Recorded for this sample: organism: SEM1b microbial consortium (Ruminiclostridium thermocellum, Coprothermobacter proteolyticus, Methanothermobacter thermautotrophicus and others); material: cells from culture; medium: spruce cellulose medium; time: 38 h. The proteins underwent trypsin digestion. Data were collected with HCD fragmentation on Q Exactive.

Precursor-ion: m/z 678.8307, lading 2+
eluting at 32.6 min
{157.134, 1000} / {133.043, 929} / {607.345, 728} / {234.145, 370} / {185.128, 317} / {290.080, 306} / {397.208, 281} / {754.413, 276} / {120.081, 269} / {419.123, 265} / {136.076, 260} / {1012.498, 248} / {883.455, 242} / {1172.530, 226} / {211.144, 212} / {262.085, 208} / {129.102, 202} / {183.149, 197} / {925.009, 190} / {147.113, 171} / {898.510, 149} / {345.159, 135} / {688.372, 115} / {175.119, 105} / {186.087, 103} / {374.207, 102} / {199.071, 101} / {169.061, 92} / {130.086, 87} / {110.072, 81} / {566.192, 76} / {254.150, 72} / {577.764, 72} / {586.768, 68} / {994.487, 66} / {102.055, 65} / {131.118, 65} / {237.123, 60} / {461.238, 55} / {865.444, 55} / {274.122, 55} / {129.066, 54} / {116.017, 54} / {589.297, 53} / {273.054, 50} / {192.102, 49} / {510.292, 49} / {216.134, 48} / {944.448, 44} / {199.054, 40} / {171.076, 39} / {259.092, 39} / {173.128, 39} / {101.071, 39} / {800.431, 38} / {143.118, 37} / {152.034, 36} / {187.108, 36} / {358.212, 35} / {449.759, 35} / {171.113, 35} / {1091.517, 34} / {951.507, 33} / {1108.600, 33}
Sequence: ALC(cam)EQ(deam)FPLYSK
ID confidence: 99%
Alternatives: none
Precursor mass error: +2.7 ppm
Matched intensity: 80%
Bonds covered: 9 of 10
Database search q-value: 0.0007
Measured neutral mass: 1355.647 Da
Order taken from the database: A1-L2
Labelled peaks:
* 157.13 = a2
* 133.04 = imm. C(cam)
* 607.35 = y5
* 234.15 = y2
* 185.13 = b2
* 290.08 = internal C(cam)E
* 397.21 = y3
* 754.41 = y6
* 120.08 = imm. F
* 419.12 = internal C(cam)EQ(deam)
* 136.08 = imm. Y
* 1012.50 = y8
* 883.46 = y7
* 1172.53 = y9
* 211.14 = internal PL
* 262.09 = internal C(cam)E-28
* 129.10 = y1-18
* 183.15 = internal PL-28
* 147.11 = y1
* 345.16 = b3
* 374.21 = internal PLY
* 130.09 = y1-17
* 566.19 = internal C(cam)EQ(deam)F
* 577.76 = y9-18^2
* 586.77 = y9^2
* 994.49 = y8-18
* 102.06 = imm. E
* 461.24 = internal PLYS
* 865.44 = y7-18
* 274.12 = internal LC(cam)
* 510.29 = y4
* 216.13 = y2-18
* 259.09 = internal EQ(deam)
* 358.21 = internal FPL